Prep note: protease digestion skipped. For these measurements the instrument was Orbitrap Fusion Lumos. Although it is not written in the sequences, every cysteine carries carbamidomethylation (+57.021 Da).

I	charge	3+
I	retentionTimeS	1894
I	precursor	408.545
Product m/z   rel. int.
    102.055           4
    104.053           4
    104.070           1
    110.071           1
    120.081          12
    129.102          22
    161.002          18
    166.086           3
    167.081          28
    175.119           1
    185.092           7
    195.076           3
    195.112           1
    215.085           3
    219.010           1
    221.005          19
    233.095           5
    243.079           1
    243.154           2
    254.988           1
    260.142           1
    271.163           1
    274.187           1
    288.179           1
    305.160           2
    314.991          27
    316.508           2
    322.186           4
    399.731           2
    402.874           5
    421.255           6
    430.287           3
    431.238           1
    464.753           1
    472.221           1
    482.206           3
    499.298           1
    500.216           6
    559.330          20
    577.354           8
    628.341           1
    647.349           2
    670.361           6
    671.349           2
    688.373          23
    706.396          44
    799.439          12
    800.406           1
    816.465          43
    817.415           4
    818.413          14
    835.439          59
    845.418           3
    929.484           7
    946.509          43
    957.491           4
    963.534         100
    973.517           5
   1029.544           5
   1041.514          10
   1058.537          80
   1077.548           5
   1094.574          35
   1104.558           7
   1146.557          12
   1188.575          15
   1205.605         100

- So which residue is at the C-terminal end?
  Residue: phenylalanine (F).

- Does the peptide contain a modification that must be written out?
  No, none to report.

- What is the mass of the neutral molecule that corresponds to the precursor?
  Computed: 1222.613 Da. Method: (m/z − 1.00728) × 3.

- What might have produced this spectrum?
  1) EMKEERVRF (firm, 99%)

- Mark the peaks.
  166.086 (y1); 322.186 (y2); 421.255 (y3); 577.354 (y4); 706.396 (y5); 835.439 (y6); 963.534 (y7); 1094.574 (y8); 1058.537 (b8); 305.160 (y2-NH3); 818.413 (y6-NH3); 946.509 (y7-NH3); 1077.548 (y8-NH3); 243.079 (b2-H2O); 500.216 (b4-H2O); 1041.514 (b8-NH3); 102.055 (a1); 233.095 (a2); 260.142 (internal-MK); 104.053 (immonium M); 120.081 (immonium F)

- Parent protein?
  Small kinetochore-associated protein (KNSTRN, Q9Y448, Homo sapiens), residues 281 to 289.

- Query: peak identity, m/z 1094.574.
  The peak at m/z 1094.574 belongs to y8, i.e. the last 8 residues (MKEERVRF), charge 1+.

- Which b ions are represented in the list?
  b8.

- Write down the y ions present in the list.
  y1, y2, y3, y4, y5, y6, y7 and y8.